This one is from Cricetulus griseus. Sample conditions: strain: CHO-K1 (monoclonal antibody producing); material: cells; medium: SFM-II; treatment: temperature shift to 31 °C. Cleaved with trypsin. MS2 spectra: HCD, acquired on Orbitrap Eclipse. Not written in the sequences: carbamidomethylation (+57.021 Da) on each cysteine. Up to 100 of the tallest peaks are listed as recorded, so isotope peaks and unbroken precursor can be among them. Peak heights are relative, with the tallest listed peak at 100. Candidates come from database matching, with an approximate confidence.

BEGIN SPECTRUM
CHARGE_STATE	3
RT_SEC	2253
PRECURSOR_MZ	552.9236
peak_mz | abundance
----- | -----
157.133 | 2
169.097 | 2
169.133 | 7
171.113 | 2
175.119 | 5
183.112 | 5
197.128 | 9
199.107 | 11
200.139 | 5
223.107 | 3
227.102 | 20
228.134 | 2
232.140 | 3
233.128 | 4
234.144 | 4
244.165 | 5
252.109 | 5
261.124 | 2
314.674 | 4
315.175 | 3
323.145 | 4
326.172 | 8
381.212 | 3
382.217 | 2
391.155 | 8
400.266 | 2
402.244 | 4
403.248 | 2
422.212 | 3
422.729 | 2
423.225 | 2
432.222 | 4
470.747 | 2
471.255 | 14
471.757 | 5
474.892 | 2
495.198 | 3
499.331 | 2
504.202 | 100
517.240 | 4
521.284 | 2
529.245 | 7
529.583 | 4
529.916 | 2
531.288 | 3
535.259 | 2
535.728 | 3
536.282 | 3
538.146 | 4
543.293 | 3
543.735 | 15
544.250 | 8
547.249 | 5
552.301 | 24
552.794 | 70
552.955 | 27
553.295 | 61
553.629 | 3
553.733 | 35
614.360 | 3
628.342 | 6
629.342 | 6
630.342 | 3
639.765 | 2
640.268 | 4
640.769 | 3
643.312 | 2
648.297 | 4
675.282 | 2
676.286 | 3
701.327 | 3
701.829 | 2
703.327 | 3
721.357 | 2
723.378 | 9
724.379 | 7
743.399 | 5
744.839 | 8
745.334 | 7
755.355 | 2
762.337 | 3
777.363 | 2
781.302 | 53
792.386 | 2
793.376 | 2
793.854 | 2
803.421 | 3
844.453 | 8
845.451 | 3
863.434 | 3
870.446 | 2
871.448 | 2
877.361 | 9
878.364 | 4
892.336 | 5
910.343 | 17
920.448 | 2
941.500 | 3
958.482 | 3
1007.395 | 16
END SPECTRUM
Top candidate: APSTEACHGGDLGSGLK (confidence 0.90)
PTMs: only the fixed ones
Formula: C67H109N21O26S
Theoretical neutral mass: 1655.7573 Da
Precursor error: -5.0 ppm
Share of listed intensity explained: 6%
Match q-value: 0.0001
Precursor neutral mass: 1655.749 Da
Residues the ladder does not order: T4-C7, G9-K17
Ions assigned: 803.42 = y9, 470.75 = y10++, 701.33 = y14++, 744.84 = y15++, 793.38 = y16++, 529.25 = y16+++, 169.10 = b2, 228.13 = a3, 547.25 = precursor-NH3+++, 529.58 = y16+++ iso1, 529.92 = y16+++ iso2, 701.83 = y14++ iso1, 745.33 = y15++ iso1
Further peaks fit a co-eluting peptide: NHAVVCQGCHNAIDPEVQR (4+, m/z 551.76): 175.12 = y1, 252.11 = b2, 323.15 = b3, 402.24 = y3, 422.21 = b4, 521.28 = b5, 531.29 = y4, 628.34 = y5